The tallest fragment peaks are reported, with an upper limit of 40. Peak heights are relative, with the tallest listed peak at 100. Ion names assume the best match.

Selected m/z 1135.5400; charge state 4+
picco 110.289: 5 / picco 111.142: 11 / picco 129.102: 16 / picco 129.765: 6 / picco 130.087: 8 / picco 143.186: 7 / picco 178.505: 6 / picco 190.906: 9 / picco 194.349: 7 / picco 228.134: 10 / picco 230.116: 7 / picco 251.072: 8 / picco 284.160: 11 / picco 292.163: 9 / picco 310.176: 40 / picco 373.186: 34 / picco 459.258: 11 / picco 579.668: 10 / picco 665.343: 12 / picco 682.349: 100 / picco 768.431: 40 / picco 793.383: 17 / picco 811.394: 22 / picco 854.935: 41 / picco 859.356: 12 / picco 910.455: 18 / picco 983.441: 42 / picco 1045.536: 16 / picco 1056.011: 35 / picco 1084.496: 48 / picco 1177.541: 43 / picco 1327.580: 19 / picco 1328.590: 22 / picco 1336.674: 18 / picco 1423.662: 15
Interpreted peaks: 129.102 y1-H2O | 130.087 y1-NH3 | 228.134 internal LN | 292.163 y2-H2O | 310.176 y2 | 373.186 internal PFQ | 682.349 y5 | 793.383 y6-H2O | 811.394 y6 | 983.441 y8 | 1084.496 y9 | 1327.580 y11 | 1328.590 y11 iso1
Candidate: [Carbamyl]-GYFEDRRPSANC[Carbamidomethyl]DPFSVTEALIRTC[Carbamidomethyl]LLNETGDEPFQYK (confidence 0.60)
Precursor neutral mass: 4538.131 Da

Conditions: Sample origin: Homo sapiens. Cleaved with trypsin. Precursor fragmentation: HCD.